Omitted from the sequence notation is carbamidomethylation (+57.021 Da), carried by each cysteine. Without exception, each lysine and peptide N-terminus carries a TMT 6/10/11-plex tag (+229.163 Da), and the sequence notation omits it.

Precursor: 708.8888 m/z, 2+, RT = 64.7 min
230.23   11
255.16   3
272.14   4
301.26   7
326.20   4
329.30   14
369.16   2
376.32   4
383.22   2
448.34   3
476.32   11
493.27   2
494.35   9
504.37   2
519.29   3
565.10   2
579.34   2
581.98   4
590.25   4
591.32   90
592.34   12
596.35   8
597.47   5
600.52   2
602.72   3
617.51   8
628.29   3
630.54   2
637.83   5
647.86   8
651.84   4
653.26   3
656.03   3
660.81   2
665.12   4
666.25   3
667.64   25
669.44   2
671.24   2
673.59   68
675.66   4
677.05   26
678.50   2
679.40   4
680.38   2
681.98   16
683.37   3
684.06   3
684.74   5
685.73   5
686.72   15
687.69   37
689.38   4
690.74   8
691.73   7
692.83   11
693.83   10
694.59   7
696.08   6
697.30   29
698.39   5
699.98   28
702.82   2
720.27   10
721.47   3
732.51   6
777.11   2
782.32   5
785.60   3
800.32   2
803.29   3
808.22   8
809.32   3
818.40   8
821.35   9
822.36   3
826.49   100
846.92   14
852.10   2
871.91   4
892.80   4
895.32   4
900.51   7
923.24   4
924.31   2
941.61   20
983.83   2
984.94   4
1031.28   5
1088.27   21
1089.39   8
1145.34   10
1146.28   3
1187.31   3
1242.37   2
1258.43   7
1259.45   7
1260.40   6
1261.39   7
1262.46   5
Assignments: 255.16: y2-NH3, 272.14: y2, 301.26: a1, 329.30: b1, 369.16: y3-NH3, 448.34: a2, 476.32: b2, 579.34: y5-NH3, 591.32: b3, 592.34: b3 13C, 596.35: y5, 679.40: y6-H2O, 697.30: y6, 698.39: y6 13C, 699.98: parent-H2O²⁺, 720.27: b4, 721.47: b4 13C, 821.35: b5, 822.36: b5 13C, 826.49: y7, 900.51: b6-H2O, 941.61: y8, 1088.27: y9, 1089.39: y9 13C
Best candidate: VFN[+0.9840]ETPINPR (99%)
Modifications: deamidation on N3 | Precursor mass error: +1.3 ppm | Matched intensity: 44% | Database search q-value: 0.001 | Protein: Coatomer subunit gamma-1 (COPG1, Q9Y678) | Protein positions: 33-42 | Precursor neutral mass: 1415.763 Da

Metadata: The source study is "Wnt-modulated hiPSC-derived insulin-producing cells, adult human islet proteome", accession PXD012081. Sample: Homo sapiens. Recorded for this sample: run type: fraction series; material: hiPSC-derived pancreatic endocrine cells and adult pancreatic islets (mixed in TMT pool); extract: basic pH reversed-phase peptide fraction. Proteins were subjected to digestion with trypsin. Acquired on Orbitrap Fusion with CID. Low-resolution MS/MS; allow 0.5 m/z on fragment masses.